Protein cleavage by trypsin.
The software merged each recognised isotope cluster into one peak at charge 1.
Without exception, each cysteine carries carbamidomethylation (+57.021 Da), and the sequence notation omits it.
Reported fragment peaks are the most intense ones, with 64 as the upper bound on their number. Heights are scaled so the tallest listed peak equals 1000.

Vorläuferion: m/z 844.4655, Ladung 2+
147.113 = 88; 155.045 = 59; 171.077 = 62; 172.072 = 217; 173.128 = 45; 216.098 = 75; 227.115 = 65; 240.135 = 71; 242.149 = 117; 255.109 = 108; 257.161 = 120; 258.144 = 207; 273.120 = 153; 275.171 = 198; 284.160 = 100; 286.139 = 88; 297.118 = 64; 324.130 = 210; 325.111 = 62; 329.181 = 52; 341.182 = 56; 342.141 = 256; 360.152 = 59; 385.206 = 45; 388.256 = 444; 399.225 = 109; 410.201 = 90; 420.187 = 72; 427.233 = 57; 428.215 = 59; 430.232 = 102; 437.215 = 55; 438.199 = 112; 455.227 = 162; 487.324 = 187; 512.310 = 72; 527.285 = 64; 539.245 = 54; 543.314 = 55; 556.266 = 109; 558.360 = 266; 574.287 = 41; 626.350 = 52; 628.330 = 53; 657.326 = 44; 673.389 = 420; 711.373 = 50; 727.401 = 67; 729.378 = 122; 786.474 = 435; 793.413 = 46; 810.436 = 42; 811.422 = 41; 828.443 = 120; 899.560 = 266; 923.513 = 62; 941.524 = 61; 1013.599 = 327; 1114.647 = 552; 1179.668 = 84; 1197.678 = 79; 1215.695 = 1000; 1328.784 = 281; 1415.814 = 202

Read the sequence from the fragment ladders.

The precursor ion (m/z 844.4655, charge 2+) has a neutral mass of 1686.916 Da.

For the y series, read from the C-terminus and start from water plus a proton (19.018):
y1 147.113: +128.095 = K
y2 275.171: +128.058 = Q
y3 388.256: +113.085 = L/I
y4 487.324: +99.068 = V
y5 558.360: +71.036 = A
y6 673.389: +115.029 = D
y7 786.474: +113.085 = L/I
y8 899.560: +113.086 = L/I
y9 1013.599: +114.039 = N
y10 1114.647: +101.048 = T
y11 1215.695: +101.048 = T
y12 1328.784: +113.089 = L/I
y13 1415.814: +87.030 = S
Last y ion to MH+: 272.11 = residues left unassigned

b ladder, starting at 1.007 for a proton, read from the N-terminus:
b2 172.072: +171.065 = maybe G + N; order not shown
b3 273.120: +101.048 = T
b4 360.152: +87.032 = S
b6 574.287: +214.135 = maybe L/I + T; order not shown

Putting the steps together: [171.065 Da]TSLTTNLLDAVLQK. This is not a full sequence. Read L as L or I.

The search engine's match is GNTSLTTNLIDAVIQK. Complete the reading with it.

Gap 171.065 -> GN (171.064)
Peptide mass: 1686.915 Da (calculated).

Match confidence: almost certain
Fragment ions:
  1215.695 y_11
  1114.647 y_10
  388.256 y_3
  786.474 y_7
  673.389 y_6
  1013.599 y_9
  1328.784 y_12
  558.360 y_5
  899.560 y_8
  342.141 b_4-H2O
  172.072 b_2
  258.144 y_2-NH3
  1415.814 y_13
  275.171 y_2
  487.324 y_4
  455.227 b_5-H2O
  273.120 b_3
  257.161 y_2-H2O
  242.149 internal-IQ
  399.225 internal-IDAV
  255.109 b_3-H2O
  430.232 internal-LTTN
  286.139 internal-DAV
  147.113 y_1
  1197.678 y_11-H2O
  216.098 internal-NT
  155.045 b_2-NH3
  360.152 b_4
  329.181 internal-TNL
  657.326 b_7-H2O
  574.287 b_6